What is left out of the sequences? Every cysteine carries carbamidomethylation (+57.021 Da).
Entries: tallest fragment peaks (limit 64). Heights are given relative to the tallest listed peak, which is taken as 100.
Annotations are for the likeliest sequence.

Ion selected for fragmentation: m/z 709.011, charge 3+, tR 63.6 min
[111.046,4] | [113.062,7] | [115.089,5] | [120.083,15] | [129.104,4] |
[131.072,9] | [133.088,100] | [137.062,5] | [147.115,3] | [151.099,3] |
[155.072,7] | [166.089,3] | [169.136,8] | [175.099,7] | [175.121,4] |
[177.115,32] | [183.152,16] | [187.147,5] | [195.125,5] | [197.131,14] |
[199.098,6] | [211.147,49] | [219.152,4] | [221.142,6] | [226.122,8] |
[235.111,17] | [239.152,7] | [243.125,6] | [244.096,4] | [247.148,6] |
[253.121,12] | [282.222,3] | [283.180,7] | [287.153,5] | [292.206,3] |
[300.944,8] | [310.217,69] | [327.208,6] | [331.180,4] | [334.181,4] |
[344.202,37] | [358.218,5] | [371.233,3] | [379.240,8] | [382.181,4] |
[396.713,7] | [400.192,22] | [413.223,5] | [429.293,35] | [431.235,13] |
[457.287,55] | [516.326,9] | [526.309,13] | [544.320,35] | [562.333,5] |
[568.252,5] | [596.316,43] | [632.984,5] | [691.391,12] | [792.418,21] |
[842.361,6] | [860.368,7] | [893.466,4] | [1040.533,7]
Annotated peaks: imm. F at 120.08; y1+ at 175.12; y6++ at 396.71; y6+ at 792.42; b7-H2O+ at 842.36; b7+ at 860.37; y7+ at 893.47; y8+ at 1040.53
Likeliest peptide: N(deam)LHFESMPQFTPELFMR
ID confidence: 45%
Other candidates: none
Neutral mass: 2124.011 Da

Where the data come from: Sample details: material: bacterial cells; medium: meat simulation medium; time: exponential growth phase. Proteins were subjected to digestion with trypsin. Spectra were recorded on Q Exactive HF-X using HCD fragmentation.